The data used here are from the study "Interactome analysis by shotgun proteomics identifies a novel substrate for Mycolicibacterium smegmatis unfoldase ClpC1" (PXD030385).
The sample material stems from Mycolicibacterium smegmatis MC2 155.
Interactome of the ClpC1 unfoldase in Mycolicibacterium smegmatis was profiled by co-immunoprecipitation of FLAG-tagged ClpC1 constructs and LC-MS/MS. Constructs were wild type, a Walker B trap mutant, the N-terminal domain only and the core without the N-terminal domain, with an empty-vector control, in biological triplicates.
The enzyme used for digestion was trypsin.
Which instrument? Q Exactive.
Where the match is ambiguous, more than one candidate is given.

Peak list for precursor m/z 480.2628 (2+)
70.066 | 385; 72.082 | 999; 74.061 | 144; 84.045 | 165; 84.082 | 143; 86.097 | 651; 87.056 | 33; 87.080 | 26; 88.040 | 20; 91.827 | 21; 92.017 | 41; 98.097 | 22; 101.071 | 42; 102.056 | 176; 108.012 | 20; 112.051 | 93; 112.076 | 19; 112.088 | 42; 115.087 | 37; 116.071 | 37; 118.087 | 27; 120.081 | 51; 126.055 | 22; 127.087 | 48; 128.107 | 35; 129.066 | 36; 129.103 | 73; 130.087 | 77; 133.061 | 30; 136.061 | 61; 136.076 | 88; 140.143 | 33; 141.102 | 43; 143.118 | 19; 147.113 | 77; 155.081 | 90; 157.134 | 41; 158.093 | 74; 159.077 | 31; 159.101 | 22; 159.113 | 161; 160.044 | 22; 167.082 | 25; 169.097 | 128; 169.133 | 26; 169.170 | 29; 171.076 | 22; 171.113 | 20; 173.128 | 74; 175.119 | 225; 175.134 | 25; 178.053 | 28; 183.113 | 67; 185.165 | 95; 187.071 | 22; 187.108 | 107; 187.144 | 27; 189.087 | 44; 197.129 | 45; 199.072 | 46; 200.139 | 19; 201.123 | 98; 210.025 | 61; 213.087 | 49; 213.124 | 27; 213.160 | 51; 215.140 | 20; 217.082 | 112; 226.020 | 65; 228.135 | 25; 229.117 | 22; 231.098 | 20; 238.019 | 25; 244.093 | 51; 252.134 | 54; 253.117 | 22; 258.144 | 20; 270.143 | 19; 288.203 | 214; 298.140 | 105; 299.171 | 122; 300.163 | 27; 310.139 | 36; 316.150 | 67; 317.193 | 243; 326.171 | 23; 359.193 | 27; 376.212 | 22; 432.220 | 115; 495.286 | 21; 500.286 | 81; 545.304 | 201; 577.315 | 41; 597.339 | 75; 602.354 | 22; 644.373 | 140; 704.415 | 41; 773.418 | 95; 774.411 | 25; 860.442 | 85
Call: VSEVLDAAR
Confidence: 99%
Mods: none
Elemental formula: C40H70N12O15
Calculated monoisotopic mass: 958.5084 Da
Precursor error: +2.8 ppm
Share of listed intensity explained: 55%
Protein match: Probable dual-specificity RNA methyltransferase RlmN (rlmN, A0QVE4)
Residues: 264-272
Matched peaks:
V immonium: 72.082
E-H2O immonium: 84.045
L/I immonium: 86.097
D immonium: 88.040
E immonium: 102.056
R-NH3 immonium: 112.088
y1-NH3: 158.093
int(DA-CO): 159.077
a2: 159.113
b2-H2O: 169.097
y1: 175.119
int(VL-CO): 185.165
int(DA): 187.071
b2: 187.108
int(SE-CO): 189.087
int(SE-H2O): 199.072
int(EV-CO): 201.123
int(VL): 213.160
int(SE): 217.082
int(EV): 229.117
b3-H2O: 298.140
y3-NH3: 300.163
b3: 316.150
y3: 317.193
y4: 432.220
y5: 545.304
y6: 644.373
y7: 773.418
y8: 860.442